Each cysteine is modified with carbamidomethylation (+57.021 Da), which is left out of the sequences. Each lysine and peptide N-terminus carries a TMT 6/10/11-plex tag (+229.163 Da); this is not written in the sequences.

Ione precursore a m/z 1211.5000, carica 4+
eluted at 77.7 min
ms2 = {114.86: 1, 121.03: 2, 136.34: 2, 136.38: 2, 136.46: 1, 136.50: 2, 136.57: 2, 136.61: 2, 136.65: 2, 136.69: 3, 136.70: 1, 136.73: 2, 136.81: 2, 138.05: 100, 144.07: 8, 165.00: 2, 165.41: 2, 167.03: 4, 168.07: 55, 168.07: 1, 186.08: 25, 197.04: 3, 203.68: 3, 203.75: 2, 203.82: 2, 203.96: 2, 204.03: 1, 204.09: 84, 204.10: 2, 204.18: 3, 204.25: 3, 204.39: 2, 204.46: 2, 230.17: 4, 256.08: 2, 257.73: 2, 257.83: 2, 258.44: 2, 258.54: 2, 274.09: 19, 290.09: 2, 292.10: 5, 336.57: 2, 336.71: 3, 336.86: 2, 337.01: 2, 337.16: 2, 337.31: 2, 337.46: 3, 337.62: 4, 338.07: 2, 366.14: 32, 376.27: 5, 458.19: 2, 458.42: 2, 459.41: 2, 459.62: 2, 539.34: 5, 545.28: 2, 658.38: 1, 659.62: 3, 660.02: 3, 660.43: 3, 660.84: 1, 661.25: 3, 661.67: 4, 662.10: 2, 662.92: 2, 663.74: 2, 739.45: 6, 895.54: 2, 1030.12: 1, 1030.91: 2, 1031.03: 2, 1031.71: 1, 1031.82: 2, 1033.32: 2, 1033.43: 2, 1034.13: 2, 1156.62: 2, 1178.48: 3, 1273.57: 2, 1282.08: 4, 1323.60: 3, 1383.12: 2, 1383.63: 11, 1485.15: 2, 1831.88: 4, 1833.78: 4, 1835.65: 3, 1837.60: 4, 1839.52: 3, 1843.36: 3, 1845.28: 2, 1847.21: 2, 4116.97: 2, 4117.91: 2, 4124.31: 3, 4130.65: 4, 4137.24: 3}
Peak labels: [(376.27, "y1 +K"), (539.34, "y2 +Y"), (739.45, "y4 +SL"), (895.54, "y6 +GV"), (1156.62, "y8 +TC"), (545.28, "b3 +EGE"), (1178.48, "b9"), (138.05, "HexNAc fragment oxonium"), (144.07, "HexNAc fragment oxonium"), (168.07, "HexNAc-2H2O oxonium"), (186.08, "HexNAc-H2O oxonium"), (204.09, "HexNAc oxonium"), (274.09, "NeuAc-H2O oxonium"), (292.10, "NeuAc oxonium"), (366.14, "HexHexNAc oxonium"), (1282.08, "Y0++"), (1383.63, "Y1++"), (1485.15, "Y2++"), (230.17, "cleaved tag")]
Rank 1: EGETCGAEDN[Glycan:HexNAc5Hex6NeuAc1]DTCGVSLYK as its M+1 isotope - probable
Formula: C186[13C]8H311N31[15N]2O104S2 | Calculated mass: 4840.9712 Da | Cleavages seen: 7 of 18 | Protein match: Fibulin-2 (Fbln2, P37889) | Observed mass: 4841.971 Da (M+1 peak) | Order not fixed by the main ion series: E1-E3, T4-D9, N10-D11, T12-C13, G14-V15, S16-L17

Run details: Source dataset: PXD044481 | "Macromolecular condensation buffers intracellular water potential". The sample analysed here came from Mus musculus. Lysis in urea, Lys-C/trypsin digestion, TMT10plex labelling, pooled, basic pH reverse-phase fractionation into 18 fractions, nanoLC-MS/MS on Q Exactive Plus, data-dependent acquisition. Conditions of this sample: material: primary lung fibroblasts; tmt channels: control, hypoosmotic, hyperosmotic, low temperature, high temperature (duplicates) mixed in one run. Enzyme: trypsin. Peptide fragmentation: HCD.